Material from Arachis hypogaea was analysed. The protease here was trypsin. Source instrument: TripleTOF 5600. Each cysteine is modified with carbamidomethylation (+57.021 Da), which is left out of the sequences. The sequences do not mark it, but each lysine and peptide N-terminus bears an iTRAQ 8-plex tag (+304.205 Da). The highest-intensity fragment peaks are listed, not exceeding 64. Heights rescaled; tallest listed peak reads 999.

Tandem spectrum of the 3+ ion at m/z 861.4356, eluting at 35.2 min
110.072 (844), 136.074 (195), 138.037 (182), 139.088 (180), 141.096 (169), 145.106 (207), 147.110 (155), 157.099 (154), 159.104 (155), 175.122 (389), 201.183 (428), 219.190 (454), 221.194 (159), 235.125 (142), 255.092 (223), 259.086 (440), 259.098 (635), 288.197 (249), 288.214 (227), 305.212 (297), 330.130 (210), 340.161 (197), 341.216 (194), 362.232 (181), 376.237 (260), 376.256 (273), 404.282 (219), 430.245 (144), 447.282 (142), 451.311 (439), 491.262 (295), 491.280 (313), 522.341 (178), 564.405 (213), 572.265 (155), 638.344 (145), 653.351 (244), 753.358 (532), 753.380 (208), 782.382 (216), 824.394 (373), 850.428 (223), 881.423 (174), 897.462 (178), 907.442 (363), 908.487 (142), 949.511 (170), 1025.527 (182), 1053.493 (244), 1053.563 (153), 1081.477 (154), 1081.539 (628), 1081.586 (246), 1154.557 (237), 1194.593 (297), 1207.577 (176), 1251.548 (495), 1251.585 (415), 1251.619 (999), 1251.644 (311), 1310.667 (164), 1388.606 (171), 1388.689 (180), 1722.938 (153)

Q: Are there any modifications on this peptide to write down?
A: No, none.

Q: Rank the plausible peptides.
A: ADFDATVGIHPTAAEEFVTMR - 0.99

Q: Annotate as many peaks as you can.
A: y1 = 175.122; y5 = 653.351; y6 = 782.382; y9 = 1053.493; y10 = 1154.557; y11 = 1251.619; y12 = 1388.689; b1 = 376.256; b2 = 491.280; b3 = 638.344; b4 = 753.380; b5 = 824.394; b8 = 1081.539; b6-H2O = 907.442; a8 = 1053.563; internal-AEE = 330.130; immonium H = 110.072; tag ion = 305.212

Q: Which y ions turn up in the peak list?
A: y1, y5, y6, y9, y10, y11 and y12.

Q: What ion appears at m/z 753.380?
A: The peak at m/z 753.380 is assigned to b4, which represents the first 4 residues (ADFD), charge 1+.